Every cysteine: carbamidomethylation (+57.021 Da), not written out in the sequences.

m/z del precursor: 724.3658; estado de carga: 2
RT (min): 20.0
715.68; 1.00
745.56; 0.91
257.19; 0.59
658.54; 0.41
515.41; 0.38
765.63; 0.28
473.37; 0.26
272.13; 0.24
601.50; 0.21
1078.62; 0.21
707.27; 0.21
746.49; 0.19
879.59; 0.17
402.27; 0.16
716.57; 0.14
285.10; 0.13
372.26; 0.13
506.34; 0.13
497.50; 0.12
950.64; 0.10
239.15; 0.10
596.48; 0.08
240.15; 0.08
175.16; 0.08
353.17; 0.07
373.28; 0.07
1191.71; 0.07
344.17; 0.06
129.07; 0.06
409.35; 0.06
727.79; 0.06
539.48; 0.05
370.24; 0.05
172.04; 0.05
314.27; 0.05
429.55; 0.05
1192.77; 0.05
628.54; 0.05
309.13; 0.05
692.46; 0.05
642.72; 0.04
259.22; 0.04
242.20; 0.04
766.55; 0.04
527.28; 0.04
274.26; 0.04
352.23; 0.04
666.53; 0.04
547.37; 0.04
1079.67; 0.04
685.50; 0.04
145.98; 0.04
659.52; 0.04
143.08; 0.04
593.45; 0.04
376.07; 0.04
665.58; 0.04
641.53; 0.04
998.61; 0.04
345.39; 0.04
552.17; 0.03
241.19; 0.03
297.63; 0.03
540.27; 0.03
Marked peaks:
- y1, 175.16
- b2-H2O, 239.15
- b2, 257.19
- y2, 272.13
- b3-H2O, 352.23
- b3-NH3, 353.17
- b3, 370.24
- y3, 409.35
- y10++, 596.48
- b6-NH3, 666.53
- parent-H2O++, 715.68
- y6, 765.63
- y6 13C, 766.55
- y7, 879.59
- y8, 950.64
- y9, 1078.62
- y9 13C, 1079.67
- y10, 1191.71
- y10 13C, 1192.77
Candidate: QQIQANPQMHPR
P(correct): 99%
PTMs: none; Mass error: +1.4 ppm; Backbone bonds with an ion: 8 of 11; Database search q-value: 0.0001; Organism: Methylorubrum extorquens; Precursor neutral mass: 1446.717 Da

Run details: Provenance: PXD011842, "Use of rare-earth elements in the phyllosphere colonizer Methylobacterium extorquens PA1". The sample analysed here came from Methylorubrum extorquens PA1. Enzymatic digestion was performed using trypsin. Note that the data were acquired on Orbitrap Fusion with HCD fragmentation. Fragment masses are of low resolution, good to about 0.5 m/z.